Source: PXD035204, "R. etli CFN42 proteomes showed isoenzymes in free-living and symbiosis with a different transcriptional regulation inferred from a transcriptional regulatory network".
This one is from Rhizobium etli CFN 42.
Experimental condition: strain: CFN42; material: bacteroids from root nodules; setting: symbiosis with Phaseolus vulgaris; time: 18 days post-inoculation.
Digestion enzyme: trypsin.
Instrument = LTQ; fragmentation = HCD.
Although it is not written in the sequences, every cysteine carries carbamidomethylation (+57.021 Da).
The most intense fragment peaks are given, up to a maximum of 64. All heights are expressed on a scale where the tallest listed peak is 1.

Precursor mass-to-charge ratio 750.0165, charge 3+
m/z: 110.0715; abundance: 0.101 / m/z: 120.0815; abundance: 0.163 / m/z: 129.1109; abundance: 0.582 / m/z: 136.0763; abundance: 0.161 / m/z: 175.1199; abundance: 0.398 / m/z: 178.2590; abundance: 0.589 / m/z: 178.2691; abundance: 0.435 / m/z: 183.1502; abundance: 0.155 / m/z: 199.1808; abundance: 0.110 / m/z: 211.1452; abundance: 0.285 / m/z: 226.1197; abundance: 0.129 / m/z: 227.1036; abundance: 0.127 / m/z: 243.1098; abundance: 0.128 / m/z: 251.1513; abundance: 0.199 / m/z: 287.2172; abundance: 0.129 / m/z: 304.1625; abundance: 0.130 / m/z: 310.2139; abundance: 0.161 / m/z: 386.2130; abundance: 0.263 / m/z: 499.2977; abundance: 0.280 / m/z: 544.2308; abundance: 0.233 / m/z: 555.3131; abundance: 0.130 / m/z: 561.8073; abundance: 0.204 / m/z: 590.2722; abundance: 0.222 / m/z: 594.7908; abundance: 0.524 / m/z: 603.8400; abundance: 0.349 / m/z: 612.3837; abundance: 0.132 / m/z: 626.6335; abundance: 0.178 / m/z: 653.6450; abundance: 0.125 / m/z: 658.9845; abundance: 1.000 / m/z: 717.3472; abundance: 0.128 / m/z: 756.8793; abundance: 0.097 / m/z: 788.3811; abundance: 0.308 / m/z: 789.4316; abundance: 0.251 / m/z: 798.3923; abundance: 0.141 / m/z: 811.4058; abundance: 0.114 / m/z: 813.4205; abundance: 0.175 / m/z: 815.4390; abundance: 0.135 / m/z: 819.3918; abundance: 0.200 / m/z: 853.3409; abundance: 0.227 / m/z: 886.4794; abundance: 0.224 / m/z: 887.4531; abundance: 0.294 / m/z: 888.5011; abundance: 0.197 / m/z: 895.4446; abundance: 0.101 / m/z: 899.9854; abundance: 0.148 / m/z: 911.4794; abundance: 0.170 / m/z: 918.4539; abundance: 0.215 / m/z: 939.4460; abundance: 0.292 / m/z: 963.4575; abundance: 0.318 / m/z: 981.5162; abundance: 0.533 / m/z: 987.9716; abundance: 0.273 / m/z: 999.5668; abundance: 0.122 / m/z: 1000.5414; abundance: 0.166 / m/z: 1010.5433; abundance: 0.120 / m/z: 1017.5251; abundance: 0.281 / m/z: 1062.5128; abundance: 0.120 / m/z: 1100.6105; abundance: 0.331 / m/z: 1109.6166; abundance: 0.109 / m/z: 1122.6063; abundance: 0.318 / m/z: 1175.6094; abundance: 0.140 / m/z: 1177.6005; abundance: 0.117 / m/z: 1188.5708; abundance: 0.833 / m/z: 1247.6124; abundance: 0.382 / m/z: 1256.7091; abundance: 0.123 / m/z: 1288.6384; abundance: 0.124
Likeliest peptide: SGEPPCYFGMPHVNTNALTR
Reliability: 90%
Calculated mass: 2247.0201 Da
Bond coverage: 6 of 19
Organism: Rhizobium etli
Residues the ladder does not order: S1-E3, P5-M10, P11-H12, N14-T19
What each peak is:
175.12 y1+
789.43 y7+
888.50 y8+
1122.61 y10+
561.81 y10++
939.45 y16++
987.97 y17++
658.98 y17+++
386.21 y7-H2O++
110.07 imm. H
120.08 imm. F
136.08 imm. Y